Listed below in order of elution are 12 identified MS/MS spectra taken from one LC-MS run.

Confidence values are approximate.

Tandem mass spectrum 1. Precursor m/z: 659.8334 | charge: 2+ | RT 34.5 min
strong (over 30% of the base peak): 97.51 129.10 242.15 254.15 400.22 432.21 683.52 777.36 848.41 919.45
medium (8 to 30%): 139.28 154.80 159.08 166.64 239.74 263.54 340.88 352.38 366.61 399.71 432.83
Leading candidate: ASLQAAEETDRK - 0.90
Mods: none
Elemental formula: C53H91N17O22
Monoisotopic mass: 1317.6525 Da
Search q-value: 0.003
Observed mass: 1317.652 Da
Matched peaks:
| m/z | ion |
|---|---|
| 777.36 | y6 |
| 848.41 | y7 |
| 919.45 | y8 |
| 159.08 | b2 |
| 400.22 | b4 |
| 129.10 | y1-H2O |
| 254.15 | b3-H2O |

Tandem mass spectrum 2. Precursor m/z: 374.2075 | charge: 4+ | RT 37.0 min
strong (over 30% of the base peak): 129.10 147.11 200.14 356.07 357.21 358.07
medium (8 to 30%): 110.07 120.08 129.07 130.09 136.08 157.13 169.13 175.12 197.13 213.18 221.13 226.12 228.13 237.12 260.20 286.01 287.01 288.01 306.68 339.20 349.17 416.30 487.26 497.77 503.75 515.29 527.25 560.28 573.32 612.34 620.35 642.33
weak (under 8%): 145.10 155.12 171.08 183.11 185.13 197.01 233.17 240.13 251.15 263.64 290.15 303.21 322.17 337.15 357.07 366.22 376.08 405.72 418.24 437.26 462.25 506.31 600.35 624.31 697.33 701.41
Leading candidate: QSAKEPQLPPKDR - 0.90
Mods: none
Elemental formula: C64H108N20O21
Monoisotopic mass: 1492.7998 Da
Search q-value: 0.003
Observed mass: 1492.801 Da
Matched peaks:
| m/z | ion |
|---|---|
| 175.12 | y1 |
| 290.15 | y2 |
| 418.24 | y3 |
| 515.29 | y4 |
| 612.34 | y5 |
| 306.68 | y5^2 |
| 527.25 | b5-NH3 |
| 263.64 | b5-H2O^2 |

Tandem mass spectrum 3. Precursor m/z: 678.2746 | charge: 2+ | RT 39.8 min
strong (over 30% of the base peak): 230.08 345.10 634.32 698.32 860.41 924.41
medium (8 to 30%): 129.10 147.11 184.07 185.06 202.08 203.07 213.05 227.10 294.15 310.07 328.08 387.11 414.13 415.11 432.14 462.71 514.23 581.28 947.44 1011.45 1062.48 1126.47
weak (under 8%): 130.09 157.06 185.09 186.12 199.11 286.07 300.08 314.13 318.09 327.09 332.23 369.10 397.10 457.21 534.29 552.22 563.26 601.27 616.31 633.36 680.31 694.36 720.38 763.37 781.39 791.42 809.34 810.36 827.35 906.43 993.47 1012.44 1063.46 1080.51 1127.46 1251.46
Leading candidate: NDDSPEPSGYM[Oxidation]K - 0.99
Mods: oxidation on M11
Elemental formula: C55H82N14O24S
Monoisotopic mass: 1354.5347 Da
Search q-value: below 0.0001
Observed mass: 1354.535 Da
Matched peaks:
| m/z | ion |
|---|---|
| 147.11 | y1 |
| 294.15 | y2 |
| 457.21 | y3 |
| 514.23 | y4 |
| 601.27 | y5 |
| 698.32 | y6 |
| 827.35 | y7 |
| 924.41 | y8 |
| 462.71 | y8^2 |
| 1011.45 | y9 |
| 1126.47 | y10 |
| 230.08 | b2 |
| 345.10 | b3 |
| 432.14 | b4 |
| 129.10 | y1-H2O |
| 130.09 | y1-NH3 |
| 634.32 | y6-CH4SO |
| 680.31 | y6-H2O |
| 809.34 | y7-H2O |
| 860.41 | y8-CH4SO |
| 947.44 | y9-CH4SO |
| 213.05 | b2-NH3 |
| 327.09 | b3-H2O |
| 328.08 | b3-NH3 |
| 414.13 | b4-H2O |
| 415.11 | b4-NH3 |
| 202.08 | a2 |
| 185.06 | internal DS-H2O |
| 185.09 | internal SP |
| 199.11 | internal PE-CO |
| 203.07 | internal DS |
| 227.10 | internal PE |
| 300.08 | internal DDS-H2O |
| 314.13 | internal SPE |
| 318.09 | internal DDS |
| 552.22 | internal PSGYM[Oxidation] |

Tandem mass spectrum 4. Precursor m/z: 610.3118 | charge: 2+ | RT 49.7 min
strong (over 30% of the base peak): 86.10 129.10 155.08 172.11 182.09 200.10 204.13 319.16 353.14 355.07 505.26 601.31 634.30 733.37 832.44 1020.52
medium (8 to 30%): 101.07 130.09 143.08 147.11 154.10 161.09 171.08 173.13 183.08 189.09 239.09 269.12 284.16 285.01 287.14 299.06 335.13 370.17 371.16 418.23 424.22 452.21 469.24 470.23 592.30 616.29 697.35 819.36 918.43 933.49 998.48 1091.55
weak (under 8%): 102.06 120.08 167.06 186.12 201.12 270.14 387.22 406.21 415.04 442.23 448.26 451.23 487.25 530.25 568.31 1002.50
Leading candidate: QASTVVESVDGK - 0.99
Mods: none
Elemental formula: C50H86N14O21
Monoisotopic mass: 1218.6092 Da
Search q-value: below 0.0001
Observed mass: 1218.609 Da
Matched peaks:
| m/z | ion |
|---|---|
| 147.11 | y1 |
| 204.13 | y2 |
| 319.16 | y3 |
| 418.23 | y4 |
| 505.26 | y5 |
| 634.30 | y6 |
| 733.37 | y7 |
| 832.44 | y8 |
| 933.49 | y9 |
| 1020.52 | y10 |
| 1091.55 | y11 |
| 200.10 | b2 |
| 287.14 | b3 |
| 487.25 | b5 |
| 129.10 | y1-H2O |
| 130.09 | y1-NH3 |
| 186.12 | y2-H2O |
| 616.29 | y6-H2O |
| 1002.50 | y10-H2O |
| 182.09 | b2-H2O |
| 183.08 | b2-NH3 |
| 269.12 | b3-H2O |
| 370.17 | b4-H2O |
| 371.16 | b4-NH3 |
| 469.24 | b5-H2O |
| 470.23 | b5-NH3 |
| 568.31 | b6-H2O |
| 697.35 | b7-H2O |
| 998.48 | b10-H2O |
| 101.07 | a1 |
| 172.11 | a2 |
| 601.31 | precursor-H2O^2 |
| 161.09 | internal ST-CO |
| 171.08 | internal ST-H2O |
| 173.13 | internal TV-CO |
| 189.09 | internal ST |
| 201.12 | internal TV |
| 387.22 | internal STVV |
| 102.06 | imm E |

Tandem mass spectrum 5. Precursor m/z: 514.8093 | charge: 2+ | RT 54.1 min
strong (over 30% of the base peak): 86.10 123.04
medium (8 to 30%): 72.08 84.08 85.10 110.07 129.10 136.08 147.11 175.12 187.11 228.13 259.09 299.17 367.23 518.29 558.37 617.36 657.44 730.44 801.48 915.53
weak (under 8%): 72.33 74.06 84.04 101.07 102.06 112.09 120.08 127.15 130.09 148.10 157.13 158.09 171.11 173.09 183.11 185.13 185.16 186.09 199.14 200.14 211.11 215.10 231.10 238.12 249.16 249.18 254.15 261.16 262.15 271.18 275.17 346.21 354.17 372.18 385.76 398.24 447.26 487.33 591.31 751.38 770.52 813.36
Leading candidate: INALVATAQK - 0.99
Mods: none
Elemental formula: C45H81N13O14
Monoisotopic mass: 1027.6026 Da
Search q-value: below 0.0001
Observed mass: 1027.604 Da
Matched peaks:
| m/z | ion |
|---|---|
| 147.11 | y1 |
| 275.17 | y2 |
| 346.21 | y3 |
| 447.26 | y4 |
| 518.29 | y5 |
| 617.36 | y6 |
| 730.44 | y7 |
| 801.48 | y8 |
| 915.53 | y9 |
| 228.13 | b2 |
| 299.17 | b3 |
| 129.10 | y1-H2O |
| 130.09 | y1-NH3 |
| 211.11 | b2-NH3 |
| 200.14 | a2 |
| 271.18 | a3 |
| 157.13 | internal AL-CO |
| 158.09 | internal NA-CO |
| 171.11 | internal VA |
| 173.09 | internal AT |
| 185.13 | internal AL |
| 186.09 | internal NA |
| 398.24 | internal NALV |
| 72.08 | imm V |
| 74.06 | imm T |
| 84.04 | imm Q-NH3 |
| 84.08 | imm K-NH3 |
| 86.10 | imm L/I |
| 101.07 | imm Q |

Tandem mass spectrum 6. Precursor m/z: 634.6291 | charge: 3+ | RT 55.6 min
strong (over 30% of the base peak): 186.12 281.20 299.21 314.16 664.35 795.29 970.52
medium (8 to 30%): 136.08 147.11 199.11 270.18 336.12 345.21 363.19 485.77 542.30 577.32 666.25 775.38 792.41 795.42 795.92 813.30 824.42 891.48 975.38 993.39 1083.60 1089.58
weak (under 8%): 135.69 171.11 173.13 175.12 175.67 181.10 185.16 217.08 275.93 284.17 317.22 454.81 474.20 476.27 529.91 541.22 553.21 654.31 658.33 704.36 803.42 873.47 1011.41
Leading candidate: EDGSSHAEPTVQSTISEK - 0.90
Mods: none
Elemental formula: C77H124N22O34
Monoisotopic mass: 1900.8650 Da
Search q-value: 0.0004
Observed mass: 1900.865 Da
Matched peaks:
| m/z | ion |
|---|---|
| 147.11 | y1 |
| 363.19 | y3 |
| 476.27 | y4 |
| 577.32 | y5 |
| 664.35 | y6 |
| 792.41 | y7 |
| 891.48 | y8 |
| 1089.58 | y10 |
| 813.30 | b8 |
| 1011.41 | b10 |
| 775.38 | y7-NH3 |
| 873.47 | y8-H2O |
| 666.25 | b7-H2O |
| 795.29 | b8-H2O |
| 993.39 | b10-H2O |
| 217.08 | a2 |
Probable co-eluting peptide: GKLPEGQEIAVK [z=2] - b2 186.12, b3 299.21, y3 317.22, y9 970.52, y10 1083.60

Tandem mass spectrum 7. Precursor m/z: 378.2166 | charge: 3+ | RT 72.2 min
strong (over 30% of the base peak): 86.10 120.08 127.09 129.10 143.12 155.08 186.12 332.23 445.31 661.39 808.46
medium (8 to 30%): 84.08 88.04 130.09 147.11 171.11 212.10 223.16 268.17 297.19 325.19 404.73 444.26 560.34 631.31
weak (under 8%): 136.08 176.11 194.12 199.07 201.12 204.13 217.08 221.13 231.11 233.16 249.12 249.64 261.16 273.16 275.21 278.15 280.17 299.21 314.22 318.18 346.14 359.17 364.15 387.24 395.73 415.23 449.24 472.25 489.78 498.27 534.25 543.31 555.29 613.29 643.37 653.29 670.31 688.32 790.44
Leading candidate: GPGLFTDIGKK - 0.99
Mods: none
Elemental formula: C52H85N13O15
Monoisotopic mass: 1131.6288 Da
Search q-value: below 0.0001
Observed mass: 1131.628 Da
Matched peaks:
| m/z | ion |
|---|---|
| 147.11 | y1 |
| 275.21 | y2 |
| 332.23 | y3 |
| 445.31 | y4 |
| 223.16 | y4^2 |
| 560.34 | y5 |
| 661.39 | y6 |
| 808.46 | y7 |
| 404.73 | y7^2 |
| 489.78 | y9^2 |
| 155.08 | b2 |
| 212.10 | b3 |
| 325.19 | b4 |
| 472.25 | b5 |
| 688.32 | b7 |
| 129.10 | y1-H2O |
| 130.09 | y1-NH3 |
| 314.22 | y3-H2O |
| 643.37 | y6-H2O |
| 790.44 | y7-H2O |
| 395.73 | y7-H2O^2 |
| 555.29 | b6-H2O |
| 127.09 | a2 |
| 297.19 | a4 |
| 444.26 | a5 |
| 143.12 | internal GL-CO |
| 171.11 | internal GL |
| 186.12 | internal GK |
| 199.07 | internal TD-H2O |
| 217.08 | internal TD |
| 221.13 | internal FT-CO |
| 231.11 | internal FT-H2O |
| 233.16 | internal LF-CO |
| 249.12 | internal FT |
| 261.16 | internal LF |
| 268.17 | internal PGL |
| 299.21 | internal IGK |
| 318.18 | internal GLF |
| 346.14 | internal FTD-H2O |
| 364.15 | internal FTD |
| 415.23 | internal PGLF |
| 631.31 | internal PGLFTD |
| 84.08 | imm K-NH3 |
| 86.10 | imm L/I |
| 88.04 | imm D |
| 120.08 | imm F |

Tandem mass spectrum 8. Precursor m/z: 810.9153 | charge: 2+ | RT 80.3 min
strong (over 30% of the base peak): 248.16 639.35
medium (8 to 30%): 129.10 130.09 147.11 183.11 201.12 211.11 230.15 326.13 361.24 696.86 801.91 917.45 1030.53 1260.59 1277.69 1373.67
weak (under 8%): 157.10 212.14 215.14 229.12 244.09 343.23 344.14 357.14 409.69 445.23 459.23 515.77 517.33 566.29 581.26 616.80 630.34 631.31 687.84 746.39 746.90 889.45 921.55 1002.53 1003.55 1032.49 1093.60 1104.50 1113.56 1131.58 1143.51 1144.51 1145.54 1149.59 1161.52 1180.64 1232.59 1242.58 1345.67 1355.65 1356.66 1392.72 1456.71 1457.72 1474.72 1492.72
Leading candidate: EVDPSGDRTFGVLTK - 0.99
Mods: none
Elemental formula: C70H113N19O25
Monoisotopic mass: 1619.8155 Da
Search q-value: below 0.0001
Observed mass: 1619.816 Da
Matched peaks:
| m/z | ion |
|---|---|
| 147.11 | y1 |
| 248.16 | y2 |
| 361.24 | y3 |
| 517.33 | y5 |
| 921.55 | y8 |
| 1093.60 | y10 |
| 1180.64 | y11 |
| 1277.69 | y12 |
| 639.35 | y12^2 |
| 1392.72 | y13 |
| 696.86 | y13^2 |
| 746.39 | y14^2 |
| 229.12 | b2 |
| 344.14 | b3 |
| 1104.50 | b10 |
| 1161.52 | b11 |
| 581.26 | b11^2 |
| 1260.59 | b12 |
| 1373.67 | b13 |
| 1474.72 | b14 |
| 129.10 | y1-H2O |
| 130.09 | y1-NH3 |
| 230.15 | y2-H2O |
| 343.23 | y3-H2O |
| 630.34 | y12-H2O^2 |
| 211.11 | b2-H2O |
| 326.13 | b3-H2O |
| 1143.51 | b11-H2O |
| 1242.58 | b12-H2O |
| 1355.65 | b13-H2O |
| 1456.71 | b14-H2O |
| 201.12 | a2 |
| 1232.59 | a12 |
| 1345.67 | a13 |
| 801.91 | precursor-H2O^2 |
| 157.10 | internal GV |
| 215.14 | internal LT |
| 357.14 | internal DPSG |
| 746.90 | y14^2 isotope |
| 1144.51 | b11-H2O isotope |
| 1356.66 | b13-H2O isotope |
| 1457.72 | b14-H2O isotope |

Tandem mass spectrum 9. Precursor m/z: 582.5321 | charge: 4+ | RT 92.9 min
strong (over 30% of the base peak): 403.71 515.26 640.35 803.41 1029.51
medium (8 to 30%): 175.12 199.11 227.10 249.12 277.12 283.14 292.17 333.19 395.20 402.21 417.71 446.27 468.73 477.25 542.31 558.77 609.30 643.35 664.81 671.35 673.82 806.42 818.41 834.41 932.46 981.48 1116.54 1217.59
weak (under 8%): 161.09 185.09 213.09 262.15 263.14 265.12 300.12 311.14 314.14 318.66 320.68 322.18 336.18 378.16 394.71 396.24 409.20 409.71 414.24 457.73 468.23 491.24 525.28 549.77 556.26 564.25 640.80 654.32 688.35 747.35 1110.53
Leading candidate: RKEQEYFETSPEYGHLASR - 0.99
Mods: none
Elemental formula: C102H151N29O34
Monoisotopic mass: 2326.0978 Da
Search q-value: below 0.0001
Source protein: Phragmoplastin DRP1C (DRP1C, Q8LF21)
Observed mass: 2326.099 Da
Matched peaks:
| m/z | ion |
|---|---|
| 175.12 | y1 |
| 262.15 | y2 |
| 333.19 | y3 |
| 446.27 | y4 |
| 292.17 | y5^2 |
| 640.35 | y6 |
| 320.68 | y6^2 |
| 803.41 | y7 |
| 402.21 | y7^2 |
| 932.46 | y8 |
| 1029.51 | y9 |
| 515.26 | y9^2 |
| 1116.54 | y10 |
| 558.77 | y10^2 |
| 1217.59 | y11 |
| 609.30 | y11^2 |
| 673.82 | y12^2 |
| 747.35 | y13^2 |
| 414.24 | b3 |
| 542.31 | b4 |
| 671.35 | b5 |
| 336.18 | b5^2 |
| 834.41 | b6 |
| 417.71 | b6^2 |
| 981.48 | b7 |
| 491.24 | b7^2 |
| 1110.53 | b8 |
| 457.73 | y8-H2O^2 |
| 549.77 | y10-H2O^2 |
| 664.81 | y12-H2O^2 |
| 396.24 | b3-H2O |
| 525.28 | b4-NH3 |
| 263.14 | b4-NH3^2 |
| 654.32 | b5-NH3 |
| 409.20 | b6-NH3^2 |
| 640.80 | b10-H2O^2 |
| 643.35 | a5 |
| 806.42 | a6 |
| 185.09 | internal SP |
| 199.11 | internal PE-CO |
| 227.10 | internal PE |
| 249.12 | internal FE-CO |
| 277.12 | internal FE |
| 283.14 | internal YF-CO |
| 311.14 | internal YF |
| 314.14 | internal SPE |

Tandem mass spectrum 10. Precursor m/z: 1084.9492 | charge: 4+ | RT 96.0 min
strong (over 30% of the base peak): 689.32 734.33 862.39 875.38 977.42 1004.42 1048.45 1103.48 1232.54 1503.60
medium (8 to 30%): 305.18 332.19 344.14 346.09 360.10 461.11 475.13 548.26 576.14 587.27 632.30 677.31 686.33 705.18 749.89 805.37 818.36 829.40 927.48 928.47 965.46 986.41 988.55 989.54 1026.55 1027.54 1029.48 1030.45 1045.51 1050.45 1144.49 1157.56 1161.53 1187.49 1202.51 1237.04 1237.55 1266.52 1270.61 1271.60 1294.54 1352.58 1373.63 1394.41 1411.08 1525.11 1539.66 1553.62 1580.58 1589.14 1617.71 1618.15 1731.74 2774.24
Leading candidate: LEKEDDVVVEDVKDGEEEDDDEDDEDVEVEGEGGNENAK - 0.90
Mods: none
Elemental formula: C173H266N44O86
Monoisotopic mass: 4335.7794 Da
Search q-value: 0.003
Observed mass: 4335.768 Da
Matched peaks:
| m/z | ion |
|---|---|
| 332.19 | y3 |
| 632.30 | y6 |
| 689.32 | y7 |
| 818.36 | y8 |
| 875.38 | y9 |
| 1004.42 | y10 |
| 1103.48 | y11 |
| 1232.54 | y12 |
| 829.40 | b7 |
| 928.47 | b8 |
| 1027.54 | b9 |
| 1271.60 | b11 |
| 749.89 | b13^2 |
| 1029.48 | b18^2 |
| 1144.49 | b20^2 |
| 1266.52 | b22^2 |
| 1503.60 | b26^2 |
| 1731.74 | b30^2 |
| 986.41 | y10-H2O |
| 1525.11 | y28-NH3^2 |
| 344.14 | internal VED |
| 346.09 | internal DDD |
| 360.10 | internal EDD |
| 475.13 | internal EDDD |

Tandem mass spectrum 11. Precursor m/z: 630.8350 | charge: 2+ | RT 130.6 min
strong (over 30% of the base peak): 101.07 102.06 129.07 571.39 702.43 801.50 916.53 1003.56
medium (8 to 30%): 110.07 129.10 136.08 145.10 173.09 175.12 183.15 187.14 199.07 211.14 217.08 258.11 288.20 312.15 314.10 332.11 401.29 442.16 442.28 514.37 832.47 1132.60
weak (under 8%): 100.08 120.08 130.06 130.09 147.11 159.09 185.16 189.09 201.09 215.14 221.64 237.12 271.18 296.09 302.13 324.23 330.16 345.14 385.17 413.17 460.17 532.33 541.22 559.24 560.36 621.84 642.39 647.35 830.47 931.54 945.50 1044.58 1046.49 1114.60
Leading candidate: GAESDVMGLLLR - 0.99
Mods: none
Elemental formula: C53H93N15O18S
Monoisotopic mass: 1259.6544 Da
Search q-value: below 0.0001
Observed mass: 1259.655 Da
Matched peaks:
| m/z | ion |
|---|---|
| 175.12 | y1 |
| 288.20 | y2 |
| 401.29 | y3 |
| 514.37 | y4 |
| 571.39 | y5 |
| 702.43 | y6 |
| 801.50 | y7 |
| 916.53 | y8 |
| 1003.56 | y9 |
| 1132.60 | y10 |
| 129.07 | b2 |
| 258.11 | b3 |
| 345.14 | b4 |
| 460.17 | b5 |
| 559.24 | b6 |
| 271.18 | y2-NH3 |
| 1114.60 | y10-H2O |
| 442.16 | b5-H2O |
| 541.22 | b6-H2O |
| 101.07 | a2 |
| 621.84 | precursor-H2O^2 |
| 173.09 | internal AE-CO |
| 189.09 | internal ES-CO |
| 199.07 | internal ES-H2O |
| 201.09 | internal AE |
| 217.08 | internal ES |
| 302.13 | internal SDV |
| 314.10 | internal ESD-H2O |
| 332.11 | internal ESD |
| 102.06 | imm E |

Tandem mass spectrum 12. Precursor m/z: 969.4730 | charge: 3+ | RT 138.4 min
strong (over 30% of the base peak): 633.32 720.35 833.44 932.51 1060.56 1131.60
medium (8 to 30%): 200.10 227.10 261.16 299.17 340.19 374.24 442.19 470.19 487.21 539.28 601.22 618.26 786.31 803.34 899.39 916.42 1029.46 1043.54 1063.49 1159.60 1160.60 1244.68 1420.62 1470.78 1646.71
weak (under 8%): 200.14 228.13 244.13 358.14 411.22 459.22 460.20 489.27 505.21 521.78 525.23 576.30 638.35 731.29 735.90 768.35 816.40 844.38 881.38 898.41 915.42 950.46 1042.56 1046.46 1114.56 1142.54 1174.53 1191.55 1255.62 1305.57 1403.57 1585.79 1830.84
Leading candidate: GDSNLMGQLFQNDP[Oxidation]ELAQVISGSDLNK - 0.90
Mods: oxidation on P14
Elemental formula: C122H196N34O46S
Monoisotopic mass: 2905.3764 Da
Observed mass: 2905.397 Da
Matched peaks:
| m/z | ion |
|---|---|
| 261.16 | y2 |
| 374.24 | y3 |
| 489.27 | y4 |
| 576.30 | y5 |
| 633.32 | y6 |
| 720.35 | y7 |
| 833.44 | y8 |
| 932.51 | y9 |
| 1060.56 | y10 |
| 1131.60 | y11 |
| 1244.68 | y12 |
| 950.46 | y26^3 |
| 487.21 | b5 |
| 618.26 | b6 |
| 803.34 | b8 |
| 916.42 | b9 |
| 1063.49 | b10 |
| 1191.55 | b11 |
| 1420.62 | b13 |
| 244.13 | y2-NH3 |
| 1042.56 | y10-H2O |
| 1043.54 | y10-NH3 |
| 521.78 | y10-H2O^2 |
| 1114.56 | y11-NH3 |
| 470.19 | b5-NH3 |
| 601.22 | b6-NH3 |
| 786.31 | b8-NH3 |
| 898.41 | b9-H2O |
| 899.39 | b9-NH3 |
| 1046.46 | b10-NH3 |
| 459.22 | a5 |
| 200.10 | internal AQ |
| 200.14 | internal NL-CO |
| 228.13 | internal NL |
| 299.17 | internal GQL |
| 358.14 | internal QND |
| 505.21 | internal FQND |

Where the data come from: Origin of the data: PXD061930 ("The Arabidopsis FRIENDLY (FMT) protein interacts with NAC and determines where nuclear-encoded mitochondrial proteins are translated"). The sample is from Arabidopsis thaliana. Recorded for this sample: material: seedlings; time: 8 days growth, 6 h biotin labelling; medium: liquid medium; extract: streptavidin-purified biotinylated proteins, on-bead trypsin digest. Protease: trypsin. Acquisition instrument: Q Exactive Plus.